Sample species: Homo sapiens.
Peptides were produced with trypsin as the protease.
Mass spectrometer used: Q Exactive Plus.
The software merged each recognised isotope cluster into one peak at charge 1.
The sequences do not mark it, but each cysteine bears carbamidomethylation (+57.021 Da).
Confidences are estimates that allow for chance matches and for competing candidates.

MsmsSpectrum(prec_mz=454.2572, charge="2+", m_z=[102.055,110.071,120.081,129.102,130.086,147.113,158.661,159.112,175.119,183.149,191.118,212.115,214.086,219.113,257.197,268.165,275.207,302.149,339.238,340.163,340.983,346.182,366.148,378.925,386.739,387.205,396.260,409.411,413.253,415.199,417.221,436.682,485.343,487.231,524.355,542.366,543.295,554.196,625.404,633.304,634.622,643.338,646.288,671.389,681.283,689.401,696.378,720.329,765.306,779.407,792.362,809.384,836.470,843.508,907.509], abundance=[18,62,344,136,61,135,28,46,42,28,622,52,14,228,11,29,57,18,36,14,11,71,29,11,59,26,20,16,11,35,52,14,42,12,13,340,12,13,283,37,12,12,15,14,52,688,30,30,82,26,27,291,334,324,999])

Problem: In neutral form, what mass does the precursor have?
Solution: Neutral mass = 2 × (m/z − 1.00728) = 906.500 Da.

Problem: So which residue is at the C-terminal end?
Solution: Lysine (K).

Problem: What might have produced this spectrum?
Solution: AFM(ox)GPLKK
ID confidence: secure, 99%
Next best: none found

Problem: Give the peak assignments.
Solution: 147.113 (y1 +K), 275.207 (y2 +K), 485.343 (y4 +PL), 542.366 (y5 +G), 689.401 (y6 +M(ox)), 836.470 (y7 +F), 219.113 (b2 +AF), 366.148 (b3 +M(ox)), 633.304 (b6 +GPL), 129.102 (y1-H2O), 130.086 (y1-NH3), 257.197 (y2-H2O), 625.404 (y6-CH4SO), 302.149 (b3-CH4SO), 191.118 (a2), 907.509 (precursor), 268.165 (int. GPL), 339.238 (int. PLK), 396.260 (int. GPLK), 415.199 (int. M(ox)GPL), 120.081 (F immonium)